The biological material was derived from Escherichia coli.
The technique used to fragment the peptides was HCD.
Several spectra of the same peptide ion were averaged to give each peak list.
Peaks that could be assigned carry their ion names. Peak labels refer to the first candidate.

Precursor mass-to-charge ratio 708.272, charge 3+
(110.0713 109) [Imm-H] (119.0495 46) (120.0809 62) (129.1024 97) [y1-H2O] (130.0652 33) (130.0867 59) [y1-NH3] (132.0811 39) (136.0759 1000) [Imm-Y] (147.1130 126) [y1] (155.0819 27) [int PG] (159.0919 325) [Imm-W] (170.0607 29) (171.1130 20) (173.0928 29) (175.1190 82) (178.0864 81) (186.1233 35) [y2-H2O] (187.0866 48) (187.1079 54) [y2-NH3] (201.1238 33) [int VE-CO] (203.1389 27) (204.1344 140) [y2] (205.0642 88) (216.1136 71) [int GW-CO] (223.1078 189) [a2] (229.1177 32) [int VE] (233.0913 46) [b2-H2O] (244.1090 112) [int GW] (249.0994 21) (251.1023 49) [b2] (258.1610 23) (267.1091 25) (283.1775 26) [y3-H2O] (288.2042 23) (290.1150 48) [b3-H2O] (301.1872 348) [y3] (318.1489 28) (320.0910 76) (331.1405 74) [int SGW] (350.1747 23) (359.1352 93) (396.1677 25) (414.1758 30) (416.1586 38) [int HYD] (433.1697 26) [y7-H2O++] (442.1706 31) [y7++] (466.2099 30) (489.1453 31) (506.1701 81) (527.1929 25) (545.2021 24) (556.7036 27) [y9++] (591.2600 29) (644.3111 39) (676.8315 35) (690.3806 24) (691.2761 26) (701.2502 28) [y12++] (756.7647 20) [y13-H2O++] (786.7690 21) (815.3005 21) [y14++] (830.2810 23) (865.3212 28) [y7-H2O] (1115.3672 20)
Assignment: YSGWVESSDNDEHYDPGK with a potassium ion in place of a proton (+37.956 Da) (unlocalised) (prob. 90%)
Source protein: Protease 7 (ompT, P09169)
Residues: 220-237
Organism: Escherichia coli